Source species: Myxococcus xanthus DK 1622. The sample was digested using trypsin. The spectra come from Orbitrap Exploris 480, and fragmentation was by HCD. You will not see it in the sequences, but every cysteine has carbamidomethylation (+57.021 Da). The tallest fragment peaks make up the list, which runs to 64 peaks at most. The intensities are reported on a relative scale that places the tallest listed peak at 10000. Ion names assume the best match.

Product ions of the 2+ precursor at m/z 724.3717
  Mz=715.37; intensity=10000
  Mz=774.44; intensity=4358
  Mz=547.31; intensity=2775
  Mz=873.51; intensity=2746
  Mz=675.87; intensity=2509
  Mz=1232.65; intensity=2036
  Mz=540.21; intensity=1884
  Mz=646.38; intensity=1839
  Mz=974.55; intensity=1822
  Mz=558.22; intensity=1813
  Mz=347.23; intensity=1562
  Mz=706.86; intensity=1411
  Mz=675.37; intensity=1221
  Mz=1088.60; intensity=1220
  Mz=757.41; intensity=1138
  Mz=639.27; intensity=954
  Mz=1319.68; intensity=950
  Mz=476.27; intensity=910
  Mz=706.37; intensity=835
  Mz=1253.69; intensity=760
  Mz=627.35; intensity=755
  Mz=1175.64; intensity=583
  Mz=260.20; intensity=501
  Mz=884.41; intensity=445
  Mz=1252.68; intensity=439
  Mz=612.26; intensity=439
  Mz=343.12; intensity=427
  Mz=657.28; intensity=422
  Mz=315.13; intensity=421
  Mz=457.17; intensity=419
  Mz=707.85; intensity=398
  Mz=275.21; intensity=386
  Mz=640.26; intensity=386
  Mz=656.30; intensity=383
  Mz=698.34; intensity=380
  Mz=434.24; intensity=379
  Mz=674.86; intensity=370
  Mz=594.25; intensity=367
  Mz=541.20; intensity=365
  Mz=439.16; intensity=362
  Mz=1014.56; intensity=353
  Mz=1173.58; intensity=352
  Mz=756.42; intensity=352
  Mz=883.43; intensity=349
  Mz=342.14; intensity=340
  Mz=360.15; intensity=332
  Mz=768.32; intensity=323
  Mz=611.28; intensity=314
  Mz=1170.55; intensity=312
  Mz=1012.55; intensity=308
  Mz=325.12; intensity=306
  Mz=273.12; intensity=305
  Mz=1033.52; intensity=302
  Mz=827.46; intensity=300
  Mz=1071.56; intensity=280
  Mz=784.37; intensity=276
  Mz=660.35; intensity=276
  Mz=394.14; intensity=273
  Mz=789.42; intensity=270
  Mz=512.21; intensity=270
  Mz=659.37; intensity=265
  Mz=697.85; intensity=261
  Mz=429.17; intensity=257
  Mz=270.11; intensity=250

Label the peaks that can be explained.
  260.20 y2
  347.23 y3
  476.27 y4
  547.31 y5
  646.38 y6
  774.44 y7
  873.51 y8
  974.55 y9
  1088.60 y10
  1232.65 y12
  1319.68 y13
  273.12 b3
  360.15 b4
  756.42 y7-H2O
  757.41 y7-NH3
  1071.56 y10-NH3
  342.14 b4-H2O
  343.12 b4-NH3
  457.17 b5-NH3
  558.22 b6-NH3
  656.30 b7-H2O
  657.28 b7-NH3
  784.37 b8-H2O
  883.43 b9-H2O
  884.41 b9-NH3
  715.37 p-H2O^2

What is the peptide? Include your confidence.
QSGSNTVQVAESIK
Assignment confidence: near certain, 99%

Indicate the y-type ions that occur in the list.
y2, y3, y4, y5, y6, y7, y8, y9, y10, y12 and y13.

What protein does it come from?
RND transporter, hydrophobe/amphiphile efflux-1 (HAE1) family (MXAN_2967, Q1D847), residues 284 to 297.

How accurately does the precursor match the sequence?
Using the theoretical m/z of 724.3730, one obtains an error of -1.8 ppm.